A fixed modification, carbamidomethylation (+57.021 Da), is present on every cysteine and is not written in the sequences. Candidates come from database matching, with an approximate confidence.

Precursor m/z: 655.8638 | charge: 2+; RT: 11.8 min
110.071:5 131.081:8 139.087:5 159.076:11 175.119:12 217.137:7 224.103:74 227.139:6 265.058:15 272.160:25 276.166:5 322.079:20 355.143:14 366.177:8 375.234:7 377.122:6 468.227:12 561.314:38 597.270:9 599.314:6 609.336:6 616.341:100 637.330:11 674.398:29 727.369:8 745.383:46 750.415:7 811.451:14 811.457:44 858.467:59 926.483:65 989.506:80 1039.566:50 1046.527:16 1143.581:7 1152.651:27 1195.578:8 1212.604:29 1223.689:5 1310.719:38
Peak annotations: 175.119 [y1 +R], 276.166 [y2 +T], 375.234 [y3 +V], 561.314 [y4 +W], 674.398 [y5 +I], 811.457 [y6 +H], 926.483 [y7 +D], 1039.566 [y8 +L], 1152.651 [y9 +L], 1223.689 [y10 +A], 159.076 [b2 +SA], 272.160 [b3 +L], 637.330 [b6 +LDH], 750.415 [b7 +I], 131.081 [a2], 609.336 [a6], 1310.719 [precursor], 366.177 [LDH internal], 110.071 [H immonium]
Call: SALLDHIWVTR (99%)
Modified residues: none | Theoretical neutral mass: 1309.7143 Da | Precursor error: -0.9 ppm | Explained intensity: 43% | Bond coverage: 10 of 10 | Order taken from the database: none

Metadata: The study provides deep-scale proteomes of cell lines used in SARS-CoV-2 research (Calu-3, Caco-2, ACE2-transfected A549 and Vero E6) and follows proteome changes in Vero E6 cells on viral infection. It also builds spectral libraries for DIA and PRM assays of SARS-CoV-2 proteins. The protease here was trypsin. Instrument: Orbitrap Fusion Lumos.